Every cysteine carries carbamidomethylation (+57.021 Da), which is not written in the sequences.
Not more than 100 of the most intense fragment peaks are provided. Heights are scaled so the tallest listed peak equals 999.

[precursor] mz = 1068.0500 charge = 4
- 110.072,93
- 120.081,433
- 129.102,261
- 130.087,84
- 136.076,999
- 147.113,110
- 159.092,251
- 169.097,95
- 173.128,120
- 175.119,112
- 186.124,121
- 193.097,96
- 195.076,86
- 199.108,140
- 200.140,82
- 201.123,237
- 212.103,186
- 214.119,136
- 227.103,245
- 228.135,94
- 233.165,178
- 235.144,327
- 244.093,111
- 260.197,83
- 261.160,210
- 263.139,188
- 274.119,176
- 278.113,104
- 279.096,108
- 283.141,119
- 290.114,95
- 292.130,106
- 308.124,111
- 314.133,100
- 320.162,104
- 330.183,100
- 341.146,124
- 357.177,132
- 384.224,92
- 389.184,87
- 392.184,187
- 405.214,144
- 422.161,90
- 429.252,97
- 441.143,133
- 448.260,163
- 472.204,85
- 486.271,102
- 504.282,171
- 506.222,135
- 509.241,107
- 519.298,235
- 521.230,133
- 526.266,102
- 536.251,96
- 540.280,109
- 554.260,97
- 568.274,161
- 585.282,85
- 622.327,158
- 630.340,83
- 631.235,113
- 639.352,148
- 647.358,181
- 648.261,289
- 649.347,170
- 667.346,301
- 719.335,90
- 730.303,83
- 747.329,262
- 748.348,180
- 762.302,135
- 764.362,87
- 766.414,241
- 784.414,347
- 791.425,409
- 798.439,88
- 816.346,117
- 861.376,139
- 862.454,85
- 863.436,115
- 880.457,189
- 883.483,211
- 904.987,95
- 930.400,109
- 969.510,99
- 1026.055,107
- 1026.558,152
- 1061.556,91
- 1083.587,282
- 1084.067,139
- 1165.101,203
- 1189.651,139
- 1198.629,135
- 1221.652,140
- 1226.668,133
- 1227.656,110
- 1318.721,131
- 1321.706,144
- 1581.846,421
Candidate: VYGSFLVNPESGYNVSLLYDLENLPASKDSIVHQAGMLK selected as M+1 (confidence 90%)
PTMs: none | Share of listed intensity explained: 71% | Bonds covered: 22 of 38 | Taxon: Homo sapiens | Observed mass: 4268.171 Da (M+1 peak) | Order taken from the database: V1-Y2, S4-F5, P9-V15, S16-L17, Y19-D20, N23-L24, P25-K28, S30-I31, G36-M37
Peak assignments: immonium H 110.072 | immonium F 120.081 | y1-H2O 129.102 | y1-NH3 130.087 | immonium Y 136.076 | y1 147.113 | internal-PA 169.097 | internal-SL-CO 173.128 | internal-VN-CO 186.124 | internal-PE-CO 199.108 | internal-NL-CO 200.140 | internal-SL 201.123 | internal-NP 212.103 | internal-VN 214.119 | internal-PE 227.103 | internal-NL 228.135 | internal-FL-CO 233.165 | a2 235.144 | internal-EN 244.093 | y2 260.197 | internal-FL 261.160 | b2 263.139 | internal-GSF-H2O 274.119 | internal-YN 278.113 | internal-YD 279.096 | internal-YGS-H2O 290.114 | internal-GSF 292.130 | internal-YGS 308.124 | internal-PES 314.133 | b3 320.162 | internal-NPE 341.146 | internal-LEN 357.177 | internal-PASK 384.224 | b4-H2O 389.184 | internal-LYD 392.184 | internal-GSFL 405.214 | y4 448.260 | internal-DLEN 472.204 | y5 519.298 | a5 526.266 | b5-H2O 536.251 | b5 554.260 | a6 639.352 | y6 647.358 | internal-PESGYN 648.261 | b6 667.346 | b7 766.414 | y7 784.414 | y15^2 791.425 | b8-H2O 862.454 | b8-NH3 863.436 | b8 880.457 | y8 883.483 | y17^2 904.987 | y18^2 969.510 | y19^2 1026.055 | y19^2 M+1 1026.558 | y10 1083.587 | y21^2 1165.101 | y11 1198.629 | y22^2 1221.652 | y24^2 1321.706 | y15 1581.846

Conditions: Species of origin: Homo sapiens. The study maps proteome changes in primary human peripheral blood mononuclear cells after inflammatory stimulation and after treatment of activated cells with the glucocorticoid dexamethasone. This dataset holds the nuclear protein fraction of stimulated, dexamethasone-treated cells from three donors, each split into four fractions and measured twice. Proteins were cut into peptides with trypsin. Peptide fragmentation: HCD.